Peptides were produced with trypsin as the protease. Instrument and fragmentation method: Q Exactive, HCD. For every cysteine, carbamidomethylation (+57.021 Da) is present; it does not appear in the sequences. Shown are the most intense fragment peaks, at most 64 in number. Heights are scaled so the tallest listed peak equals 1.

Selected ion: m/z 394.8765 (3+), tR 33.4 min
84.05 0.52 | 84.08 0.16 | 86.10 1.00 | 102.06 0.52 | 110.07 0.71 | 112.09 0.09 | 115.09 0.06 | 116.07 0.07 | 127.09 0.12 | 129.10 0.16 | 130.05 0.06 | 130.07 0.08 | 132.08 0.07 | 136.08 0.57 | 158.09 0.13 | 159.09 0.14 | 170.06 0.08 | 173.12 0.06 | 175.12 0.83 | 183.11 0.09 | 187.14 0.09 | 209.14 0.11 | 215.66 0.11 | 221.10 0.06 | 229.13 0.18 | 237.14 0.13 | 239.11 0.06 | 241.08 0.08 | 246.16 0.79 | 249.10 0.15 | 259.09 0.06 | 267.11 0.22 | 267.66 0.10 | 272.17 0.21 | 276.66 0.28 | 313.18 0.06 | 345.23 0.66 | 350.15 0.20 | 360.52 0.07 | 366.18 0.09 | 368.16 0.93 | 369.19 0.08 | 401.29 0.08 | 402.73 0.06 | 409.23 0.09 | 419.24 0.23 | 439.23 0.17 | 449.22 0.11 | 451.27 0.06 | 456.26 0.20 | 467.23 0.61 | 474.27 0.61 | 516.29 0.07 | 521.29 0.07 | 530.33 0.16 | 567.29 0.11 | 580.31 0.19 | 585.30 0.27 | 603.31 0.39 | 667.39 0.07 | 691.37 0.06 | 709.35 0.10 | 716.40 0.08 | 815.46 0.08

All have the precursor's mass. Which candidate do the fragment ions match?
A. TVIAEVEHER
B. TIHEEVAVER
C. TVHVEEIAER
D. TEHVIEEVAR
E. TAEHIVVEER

Choice D, TEHVIEEVAR. Matching the b and y ions to the spectrum gives 1 for A, 3 for B, 1 for C, 12 for D and 1 for E.

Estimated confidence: very strong
Assigned peaks: y1 +R (175.12) | y2 +A (246.16) | y3 +V (345.23) | y3 2+ (173.12) | y4 +E (474.27) | y5 +E (603.31) | y6 +I (716.40) | y7 +V (815.46) | b3 +TEH (368.16) | b4 +V (467.23) | b5 +I (580.31) | b6 +E (709.35) | y1-NH3 (158.09) | y2-NH3 (229.13) | y4-H2O (456.26) | y5-H2O (585.30) | b3-H2O (350.15) | b4-H2O (449.22) | a4 (439.23) | internal HV-CO (209.14) | internal HV (237.14) | internal EH-CO (239.11) | internal EE-H2O (241.08) | internal EH-H2O (249.10) | internal EE (259.09) | internal EH (267.11) | internal EHV (366.18) | immonium E-H2O (84.05) | immonium L/I (86.10) | immonium E (102.06) | immonium H (110.07) | immonium R-NH3 (112.09)